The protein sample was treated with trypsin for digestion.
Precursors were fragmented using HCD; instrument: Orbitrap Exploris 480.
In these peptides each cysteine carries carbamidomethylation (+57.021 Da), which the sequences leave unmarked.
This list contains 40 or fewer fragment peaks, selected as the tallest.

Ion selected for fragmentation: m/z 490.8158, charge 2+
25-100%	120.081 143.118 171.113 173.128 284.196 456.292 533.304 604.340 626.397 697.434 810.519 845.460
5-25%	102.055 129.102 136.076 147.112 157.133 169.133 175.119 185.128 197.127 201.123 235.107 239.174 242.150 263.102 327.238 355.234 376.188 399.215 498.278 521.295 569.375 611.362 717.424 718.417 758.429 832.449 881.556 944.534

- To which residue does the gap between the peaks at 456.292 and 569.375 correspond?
  That is a gap of 113.083, so it matches leucine or isoleucine (L/I) (residue mass 113.084).

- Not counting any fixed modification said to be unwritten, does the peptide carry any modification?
  No, there is none to report.

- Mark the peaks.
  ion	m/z
y1	175.119
y4	456.292
y5	569.375
y6	626.397
y7	697.434
y8	810.519
y9	881.556
b2	171.113
b3	284.196
b4	355.234
a2	143.118
a4	327.238
int AL-CO	157.133
int AL	185.128
int LAG	242.150

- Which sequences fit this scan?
  VALAGLPIAR 0.99
Likely also present: SIETPVSFIVHSR, 3+, precursor 491.27. Ions: b2 201.123, y4 498.278, y5 611.362, y6 758.429, y7 845.460, y8 944.534